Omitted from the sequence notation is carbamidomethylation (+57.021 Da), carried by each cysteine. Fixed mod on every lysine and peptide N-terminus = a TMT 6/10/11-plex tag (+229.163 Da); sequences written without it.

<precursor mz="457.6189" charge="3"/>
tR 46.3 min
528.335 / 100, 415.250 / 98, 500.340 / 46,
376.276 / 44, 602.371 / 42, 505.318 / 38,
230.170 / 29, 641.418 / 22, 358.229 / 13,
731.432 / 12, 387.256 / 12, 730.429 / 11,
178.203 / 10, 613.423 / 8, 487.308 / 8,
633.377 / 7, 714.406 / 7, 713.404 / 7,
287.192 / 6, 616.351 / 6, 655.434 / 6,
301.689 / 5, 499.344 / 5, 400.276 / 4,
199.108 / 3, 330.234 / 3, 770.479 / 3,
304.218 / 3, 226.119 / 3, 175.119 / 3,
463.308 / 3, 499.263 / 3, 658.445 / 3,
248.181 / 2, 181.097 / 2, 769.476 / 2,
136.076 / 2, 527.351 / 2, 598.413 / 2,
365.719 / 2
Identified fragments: 376.276 (y1); 505.318 (y2); 602.371 (y3); 301.689 (y3 2+); 730.429 (y4); 365.719 (y4 2+); 358.229 (b1); 415.250 (b2); 528.335 (b3); 641.418 (b4); 769.476 (b5); 487.308 (y2-H2O); 713.404 (y4-NH3); 330.234 (a1); 387.256 (a2); 500.340 (a3); 613.423 (a4); 226.119 (int QP); 230.170 (tag ion)
First choice: QGLLQPEK - probable
Modified residues: only the fixed ones | Elemental formula: C56[13C]8H109N13[15N]2O17 | Precursor mass error: +1.0 ppm | Observed mass: 1369.835 Da | Order not fixed by the main ion series: none

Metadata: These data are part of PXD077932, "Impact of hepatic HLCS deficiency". In terms of species, the sample is from Mus musculus. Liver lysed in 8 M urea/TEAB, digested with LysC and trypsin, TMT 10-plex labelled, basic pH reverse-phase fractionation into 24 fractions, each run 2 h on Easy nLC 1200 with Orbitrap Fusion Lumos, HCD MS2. The sample: run type: fraction series; material: liver; genotype: Hlcs floxed; time: 24 h fasted; tmt mix: eGFP-injected control and iCre-injected Hlcs liver knockout; fraction: 6. The proteins had been digested by trypsin. Spectra from Orbitrap Fusion Lumos, fragmentation method HCD.